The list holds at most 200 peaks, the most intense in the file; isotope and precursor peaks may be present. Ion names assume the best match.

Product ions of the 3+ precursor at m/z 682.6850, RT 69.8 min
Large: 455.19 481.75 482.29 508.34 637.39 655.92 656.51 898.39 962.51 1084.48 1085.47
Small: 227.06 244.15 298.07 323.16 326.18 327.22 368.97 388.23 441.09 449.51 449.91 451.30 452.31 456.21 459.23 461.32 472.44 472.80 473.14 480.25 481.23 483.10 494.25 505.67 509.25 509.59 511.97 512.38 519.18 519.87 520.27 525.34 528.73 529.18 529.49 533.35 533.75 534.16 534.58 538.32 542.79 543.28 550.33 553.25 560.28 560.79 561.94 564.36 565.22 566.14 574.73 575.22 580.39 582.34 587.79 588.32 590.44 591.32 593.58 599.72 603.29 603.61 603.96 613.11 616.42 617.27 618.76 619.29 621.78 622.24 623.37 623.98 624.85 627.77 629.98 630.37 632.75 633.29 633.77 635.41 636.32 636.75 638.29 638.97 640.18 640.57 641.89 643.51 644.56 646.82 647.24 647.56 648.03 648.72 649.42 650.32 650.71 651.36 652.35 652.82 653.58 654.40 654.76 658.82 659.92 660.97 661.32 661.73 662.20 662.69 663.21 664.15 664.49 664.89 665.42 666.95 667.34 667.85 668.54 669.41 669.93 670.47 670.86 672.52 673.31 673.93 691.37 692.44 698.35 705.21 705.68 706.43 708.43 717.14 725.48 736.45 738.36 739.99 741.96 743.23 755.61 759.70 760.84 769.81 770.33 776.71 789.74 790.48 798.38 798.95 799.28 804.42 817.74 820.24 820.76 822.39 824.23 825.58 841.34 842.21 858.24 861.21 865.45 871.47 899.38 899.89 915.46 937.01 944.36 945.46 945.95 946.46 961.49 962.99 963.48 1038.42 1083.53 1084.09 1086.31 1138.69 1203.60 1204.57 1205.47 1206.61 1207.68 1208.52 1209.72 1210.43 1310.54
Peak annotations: y1 at 451.30 | y1 isotope at 452.31 | y6^2 at 481.75 | y2 at 508.34 | y2 isotope at 509.25 | b7^2 at 542.79 | y3 at 637.39 | y3 isotope at 638.29 | b9^2 at 655.92 | b10^2 at 705.21 | y4 at 736.45 | b11^2 at 769.81 | b5 at 841.34 | b5 isotope at 842.21 | b6 at 898.39 | b6 isotope at 899.38 | y6 at 962.51 | b7 at 1084.48 | b7 isotope at 1085.47
Candidates:
  (tmtpro)-SGDNYGWPEVEGK(tmtpro) 99%
PTMs: a TMTpro tag on the N-terminus and a TMTpro tag on K13 | Share of listed intensity explained: 45% | Bond coverage: 7 of 12 | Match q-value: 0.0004 | Protein match: Glucose/Sorbosone dehydrogenase domain-containing protein (KY5_5667c, A0A291QGX3) | Protein positions: 264-276 | Species: Streptomyces formicae | Precursor neutral mass: 2045.033 Da | Order not fixed by the main ion series: S1-Y5, P8-E9

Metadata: Sample from Streptomyces formicae. Sample details: material: whole-cell biomass; medium: SFM agar; time: 5 days growth. Peptides were generated by digestion with trypsin. Acquisition details: instrument Orbitrap Eclipse, fragmentation CID. Low-resolution MS/MS; allow 0.5 m/z on fragment masses.